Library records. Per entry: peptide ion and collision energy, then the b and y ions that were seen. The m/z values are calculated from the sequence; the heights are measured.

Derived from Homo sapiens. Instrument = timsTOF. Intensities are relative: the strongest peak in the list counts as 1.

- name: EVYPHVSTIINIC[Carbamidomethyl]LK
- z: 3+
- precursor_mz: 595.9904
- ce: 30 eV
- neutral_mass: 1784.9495
(1061.602, 0.198) <y9>
(1026.526, 0.222) <b9>
(974.570, 0.222) <y8>
(913.441, 0.403) <b8>
(873.523, 0.514) <y7>
(812.394, 0.214) <b7>
(779.427, 0.337) <y13(2+)>
(760.439, 0.387) <y6>
(725.362, 0.300) <b6>
(697.895, 0.724) <y12(2+)>
(649.368, 0.917) <y11(2+)>
(647.354, 1.000) <y5>
(627.330, 0.519) <b11(2+)>
(533.312, 0.247) <y4>
(420.228, 0.593) <y3>
(380.723, 0.284) <y6(2+)>
(260.197, 0.325) <y2>

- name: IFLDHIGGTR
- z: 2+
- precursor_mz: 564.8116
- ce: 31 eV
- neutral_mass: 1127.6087
(1015.532, 0.431) <y9>
(868.464, 0.285) <y8>
(755.379, 0.577) <y7>
(739.414, 0.577) <b6>
(640.353, 0.446) <y6>
(626.330, 0.754) <b5>
(503.294, 0.584) <y5>
(390.210, 0.916) <y4>
(374.244, 1.000) <b3>
(261.160, 0.562) <b2>

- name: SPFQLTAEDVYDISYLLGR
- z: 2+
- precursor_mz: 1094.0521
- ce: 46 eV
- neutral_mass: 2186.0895
(1442.716, 0.919) <y12>
(1366.616, 0.444) <b12>
(1313.674, 0.616) <y11>
(1251.589, 0.505) <b11>
(1198.647, 0.636) <y10>
(1099.578, 0.313) <y9>
(1088.526, 1.000) <b10>
(989.457, 0.414) <b9>
(936.515, 0.455) <y8>
(874.430, 0.565) <b8>
(745.388, 0.667) <b7>
(708.404, 0.434) <y6>
(674.351, 0.707) <b6>
(621.372, 0.939) <y5>
(573.303, 0.768) <b5>
(460.219, 0.596) <b4>
(458.309, 0.323) <y4>

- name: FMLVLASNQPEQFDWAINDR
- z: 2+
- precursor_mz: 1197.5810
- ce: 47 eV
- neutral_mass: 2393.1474
(1632.740, 0.150) <y13>
(1518.697, 0.272) <y12>
(1390.639, 0.556) <y11>
(1164.543, 0.194) <y9>
(1004.523, 0.256) <b9>
(889.416, 0.650) <y7>
(876.465, 0.267) <b8>
(774.389, 0.400) <y6>
(762.422, 0.456) <b7>
(675.390, 0.656) <b6>
(604.353, 0.417) <b5>
(588.310, 0.383) <y5>
(517.273, 0.333) <y4>
(491.269, 0.589) <b4>
(404.189, 1.000) <y3>
(392.200, 0.755) <b3>
(290.146, 0.222) <y2>

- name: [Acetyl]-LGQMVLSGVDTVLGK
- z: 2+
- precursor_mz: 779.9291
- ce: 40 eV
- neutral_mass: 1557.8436
(1403.756, 0.130) <y14>
(1242.640, 0.144) <b12>
(1218.676, 0.170) <y12>
(1087.636, 0.292) <y11>
(1042.524, 0.154) <b10>
(988.567, 0.981) <y10>
(927.497, 0.120) <b9>
(875.483, 0.452) <y9>
(788.451, 0.809) <y8>
(771.407, 0.120) <b7>
(731.430, 0.165) <y7>
(684.375, 0.330) <b6>
(632.361, 0.189) <y6>
(571.291, 0.553) <b5>
(517.334, 0.205) <y5>
(472.222, 1.000) <b4>
(416.287, 0.213) <y4>
(341.182, 0.899) <b3>
(317.218, 0.215) <y3>
(204.134, 0.346) <y2>

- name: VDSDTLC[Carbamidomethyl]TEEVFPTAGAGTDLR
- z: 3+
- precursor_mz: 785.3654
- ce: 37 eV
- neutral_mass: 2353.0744
(1249.525, 0.225) <b11>
(1204.632, 0.261) <y12>
(1150.457, 0.522) <b10>
(1105.564, 0.196) <y11>
(1021.414, 0.174) <b9>
(958.495, 0.406) <y10>
(861.442, 0.225) <y9>
(760.395, 0.275) <y8>
(689.358, 1.000) <y7>
(632.336, 0.486) <y6>
(631.293, 0.500) <b6>
(561.299, 0.681) <y5>
(518.209, 0.268) <b5>
(479.751, 0.696) <y10(2+)>
(431.225, 0.884) <y9(2+)>
(417.162, 0.196) <b4>
(288.203, 0.862) <y2>

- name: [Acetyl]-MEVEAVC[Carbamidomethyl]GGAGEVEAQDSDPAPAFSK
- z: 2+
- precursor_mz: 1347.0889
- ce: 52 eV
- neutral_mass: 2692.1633
(1647.750, 0.166) <y16>
(1461.686, 0.297) <y14>
(1362.617, 0.189) <y13>
(1331.561, 0.309) <b13>
(1233.575, 0.234) <y12>
(1232.492, 0.280) <b12>
(1162.537, 0.286) <y11>
(1103.450, 0.263) <b11>
(1046.428, 0.211) <b10>
(1034.479, 0.183) <y10>
(975.391, 0.446) <b9>
(919.452, 0.309) <y9>
(918.370, 0.160) <b8>
(861.348, 0.314) <b7>
(832.420, 0.274) <y8>
(717.393, 0.240) <y7>
(701.317, 1.000) <b6>
(620.340, 0.383) <y6>
(602.249, 0.646) <b5>
(549.303, 0.611) <y5>
(531.212, 0.394) <b4>
(402.169, 0.977) <b3>
(381.213, 0.611) <y3>
(303.101, 0.451) <b2>

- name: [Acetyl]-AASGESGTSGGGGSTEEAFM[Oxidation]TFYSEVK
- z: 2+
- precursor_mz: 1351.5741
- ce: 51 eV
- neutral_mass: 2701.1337
(1535.609, 0.196) <b18>
(1335.530, 0.196) <b16>
(873.435, 0.532) <y7>
(772.388, 0.392) <y6>
(703.289, 0.209) <b8>
(625.319, 0.525) <y5>
(462.256, 1.000) <y4>

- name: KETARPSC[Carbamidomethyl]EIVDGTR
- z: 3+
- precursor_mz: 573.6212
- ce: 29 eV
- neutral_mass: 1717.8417
(1133.526, 0.451) <y10>
(1059.489, 0.361) <b9>
(795.881, 0.590) <y14(2+)>
(731.359, 0.910) <y13(2+)>
(645.317, 0.403) <y11(2+)>
(636.324, 0.458) <b11(2+)>
(530.248, 0.562) <b9(2+)>
(465.727, 0.188) <b8(2+)>
(333.188, 0.674) <y3>
(293.669, 1.000) <b5(2+)>
(258.145, 0.236) <b2>